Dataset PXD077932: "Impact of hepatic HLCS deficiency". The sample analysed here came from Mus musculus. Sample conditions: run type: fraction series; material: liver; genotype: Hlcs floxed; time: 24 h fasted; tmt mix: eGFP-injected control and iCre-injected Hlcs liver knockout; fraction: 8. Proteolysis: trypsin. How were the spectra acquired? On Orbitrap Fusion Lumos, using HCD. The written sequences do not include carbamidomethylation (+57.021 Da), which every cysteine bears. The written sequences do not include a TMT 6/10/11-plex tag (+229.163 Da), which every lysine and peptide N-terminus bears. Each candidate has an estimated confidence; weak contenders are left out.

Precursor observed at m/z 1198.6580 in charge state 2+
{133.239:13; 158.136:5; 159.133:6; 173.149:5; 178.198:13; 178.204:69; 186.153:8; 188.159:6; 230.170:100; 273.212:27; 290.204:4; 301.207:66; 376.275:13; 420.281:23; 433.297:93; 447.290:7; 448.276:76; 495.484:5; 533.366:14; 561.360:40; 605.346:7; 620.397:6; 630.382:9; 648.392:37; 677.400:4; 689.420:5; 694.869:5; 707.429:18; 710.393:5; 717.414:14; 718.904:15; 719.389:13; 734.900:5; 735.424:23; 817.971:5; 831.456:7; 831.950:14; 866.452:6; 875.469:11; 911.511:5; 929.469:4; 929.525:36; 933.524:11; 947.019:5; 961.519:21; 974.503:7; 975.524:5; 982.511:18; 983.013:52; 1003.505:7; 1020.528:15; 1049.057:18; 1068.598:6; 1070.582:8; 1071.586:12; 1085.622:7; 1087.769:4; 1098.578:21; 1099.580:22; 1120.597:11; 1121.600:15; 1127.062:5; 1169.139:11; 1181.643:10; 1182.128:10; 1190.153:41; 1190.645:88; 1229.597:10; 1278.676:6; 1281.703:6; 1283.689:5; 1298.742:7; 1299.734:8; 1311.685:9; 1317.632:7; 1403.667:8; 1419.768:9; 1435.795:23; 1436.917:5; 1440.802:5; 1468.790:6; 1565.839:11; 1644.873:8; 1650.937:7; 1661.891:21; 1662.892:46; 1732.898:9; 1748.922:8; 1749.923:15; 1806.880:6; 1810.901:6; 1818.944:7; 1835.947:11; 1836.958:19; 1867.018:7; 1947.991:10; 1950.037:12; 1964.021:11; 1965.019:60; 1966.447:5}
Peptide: AFLSSPEHVNRPINGN[+0.9840]GK (prob. 99%)
Calculated monoisotopic mass: 2395.3014 Da | Share of listed intensity explained: 63% | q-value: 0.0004 | Neutral mass: 2395.301 Da
Interpreted peaks: tag ion (230.170), y2 (433.297), precursor-NH3++ 13C (1190.645), b2 (448.276), b1 (301.207), precursor-NH3++ (1190.153), b3 (561.360), b4 (648.392), y7 (929.525), a1 (273.212), y11 (1435.795), b5 (735.424), a2 (420.281), b8 13C (1099.580), b8 (1098.578), y13 (1661.891), b7 (961.519), y15 13C (1836.958), a5 (707.429), b16++ (982.511), y14 13C (1749.923), y13++ 13C (831.950), a3 (533.366), b5-H2O (717.414), y1 (376.275), y5 (719.389), a7 (933.524), y15 (1835.947), b16 (1964.021), b10 (1311.685), b4-H2O (630.382), y13-NH3 (1644.873), y10 13C (1299.734), a8 (1070.582), y14 (1748.922), y15-NH3 (1818.944), y13++ (831.456), y4 (605.346), y8 (1085.622), y10 (1298.742), y8-NH3 (1068.598), a4 (620.397), y10-NH3 (1281.703), y14-NH3++ (866.452), a10 (1283.689)